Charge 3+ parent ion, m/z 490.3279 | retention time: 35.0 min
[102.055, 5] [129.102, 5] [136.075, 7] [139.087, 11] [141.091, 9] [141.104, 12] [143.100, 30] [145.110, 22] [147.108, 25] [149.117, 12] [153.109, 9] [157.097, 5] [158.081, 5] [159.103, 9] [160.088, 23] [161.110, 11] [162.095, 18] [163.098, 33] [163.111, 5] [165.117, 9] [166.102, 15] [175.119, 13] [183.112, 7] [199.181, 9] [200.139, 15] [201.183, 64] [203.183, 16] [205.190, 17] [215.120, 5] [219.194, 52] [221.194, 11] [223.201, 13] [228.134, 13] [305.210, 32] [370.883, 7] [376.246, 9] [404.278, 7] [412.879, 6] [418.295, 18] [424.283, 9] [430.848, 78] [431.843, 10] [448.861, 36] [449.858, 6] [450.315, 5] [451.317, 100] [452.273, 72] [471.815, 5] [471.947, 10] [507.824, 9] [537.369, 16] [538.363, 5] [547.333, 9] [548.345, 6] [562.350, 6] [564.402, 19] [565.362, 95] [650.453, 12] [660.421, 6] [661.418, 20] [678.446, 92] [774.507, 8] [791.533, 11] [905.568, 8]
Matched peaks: y1 451.317 | b2 565.362 | b3 678.446 | b1 452.273 | whole tag 305.210 | y3-17 661.418 | y2 564.402 | a2 537.369 | a3 650.453 | b4 791.533 | a1 424.283 | y4-17 774.507 | b5 905.568
Proposed sequence: [iTRAQ8plex]-FLLINLK[iTRAQ8plex]
Match probability: 0.98
PTMs: an iTRAQ 8-plex tag on the N-terminus and an iTRAQ 8-plex tag on K7
Elemental formula: C57[13C]14H121N15[15N]2O15
Precursor mass error: -1.3 ppm
Share of listed intensity explained: 39%
Backbone bonds with an ion: 6 of 6
Observed mass: 1467.962 Da
Residues whose order the peaks leave open: none

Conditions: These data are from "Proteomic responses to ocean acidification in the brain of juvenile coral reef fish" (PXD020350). Sample source (organism): Acanthochromis polyacanthus. Sample conditions: material: whole brain; time: juvenile, 5 weeks old; extract: protein, tryptic peptides, SCX fractionated; mixed channels: control and elevated CO2 (short-term, long-term, inter-generational) for sensitive and tolerant parental phenotypes. Peptides were generated by digestion with trypsin. Instrument | Q Exactive HF.